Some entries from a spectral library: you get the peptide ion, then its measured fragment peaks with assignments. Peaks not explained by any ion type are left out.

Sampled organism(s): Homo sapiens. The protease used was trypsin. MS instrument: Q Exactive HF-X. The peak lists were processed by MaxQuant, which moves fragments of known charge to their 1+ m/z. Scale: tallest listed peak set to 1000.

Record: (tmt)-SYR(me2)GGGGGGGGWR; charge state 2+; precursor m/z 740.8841
1480.765:1000 = precursor
175.119:169 = y1
159.092:116 = imm W
230.171:87 = cleaved tag
1120.575:77 = b11
317.203:56 = b1
1278.656:55 = a12
817.372:54 = y10
731.880:41 = precursor-18^2
158.093:37 = y1-17
112.087:32 = imm R-17
344.173:21 = y2-17
480.267:19 = b2
760.351:16 = y9
1092.576:16 = a11
289.208:15 = a1
452.272:14 = a2
1306.654:14 = b12
1063.553:13 = b10
157.109:10 = y1-18
Confidence: 90%